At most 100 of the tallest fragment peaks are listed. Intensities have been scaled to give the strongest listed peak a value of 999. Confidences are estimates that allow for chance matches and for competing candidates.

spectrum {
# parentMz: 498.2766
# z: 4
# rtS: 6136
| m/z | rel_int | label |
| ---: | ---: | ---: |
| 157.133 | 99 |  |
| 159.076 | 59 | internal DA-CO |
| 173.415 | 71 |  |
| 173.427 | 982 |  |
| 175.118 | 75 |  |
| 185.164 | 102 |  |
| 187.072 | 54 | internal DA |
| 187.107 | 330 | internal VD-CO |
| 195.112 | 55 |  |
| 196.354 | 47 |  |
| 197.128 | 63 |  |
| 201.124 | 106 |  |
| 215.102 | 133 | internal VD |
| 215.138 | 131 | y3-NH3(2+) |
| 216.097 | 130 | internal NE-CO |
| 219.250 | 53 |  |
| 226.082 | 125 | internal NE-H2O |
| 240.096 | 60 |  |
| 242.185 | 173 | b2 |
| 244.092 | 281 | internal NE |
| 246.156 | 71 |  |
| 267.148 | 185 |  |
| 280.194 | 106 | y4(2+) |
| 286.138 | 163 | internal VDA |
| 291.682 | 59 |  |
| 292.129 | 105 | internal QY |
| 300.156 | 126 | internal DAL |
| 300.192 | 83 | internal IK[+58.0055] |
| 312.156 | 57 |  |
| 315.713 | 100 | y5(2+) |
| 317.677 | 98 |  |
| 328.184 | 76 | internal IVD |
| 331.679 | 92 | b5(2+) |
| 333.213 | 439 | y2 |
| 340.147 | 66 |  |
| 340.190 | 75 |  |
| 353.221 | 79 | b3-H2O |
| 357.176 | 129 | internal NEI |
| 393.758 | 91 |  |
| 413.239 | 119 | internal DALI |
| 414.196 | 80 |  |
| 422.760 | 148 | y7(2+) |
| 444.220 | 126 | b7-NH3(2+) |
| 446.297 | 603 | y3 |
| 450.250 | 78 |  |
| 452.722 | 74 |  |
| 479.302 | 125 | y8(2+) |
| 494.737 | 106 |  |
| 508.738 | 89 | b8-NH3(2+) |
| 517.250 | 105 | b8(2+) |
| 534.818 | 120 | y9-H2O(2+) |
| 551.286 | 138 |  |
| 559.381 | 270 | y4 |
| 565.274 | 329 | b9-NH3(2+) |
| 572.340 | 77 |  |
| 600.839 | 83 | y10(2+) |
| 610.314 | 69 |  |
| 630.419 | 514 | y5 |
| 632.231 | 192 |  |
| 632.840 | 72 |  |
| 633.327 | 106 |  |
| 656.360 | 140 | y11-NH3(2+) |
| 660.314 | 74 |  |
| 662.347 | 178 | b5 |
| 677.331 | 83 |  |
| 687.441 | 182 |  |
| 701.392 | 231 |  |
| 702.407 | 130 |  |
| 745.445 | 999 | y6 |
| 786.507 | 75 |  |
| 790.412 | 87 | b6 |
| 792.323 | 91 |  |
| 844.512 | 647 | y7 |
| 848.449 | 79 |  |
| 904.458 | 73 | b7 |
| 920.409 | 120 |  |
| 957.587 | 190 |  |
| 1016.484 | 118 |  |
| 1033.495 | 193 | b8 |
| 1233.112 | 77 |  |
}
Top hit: LKEQYQNEIVDALIK[+58.0055]K
Match confidence: 60%
Runners-up: LKEQYQNEIVDALIKK[+58.0055] - 15%; anything else - 25%
The site of the modification is ambiguous.
Measured neutral mass: 1989.077 Da

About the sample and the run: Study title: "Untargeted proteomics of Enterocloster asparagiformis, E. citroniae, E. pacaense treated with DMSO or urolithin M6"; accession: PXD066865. Experimental condition: material: cell lysate; treatment: vehicle (DMSO); time: 4 h. Digest: trypsin. Spectrometer: Orbitrap Fusion.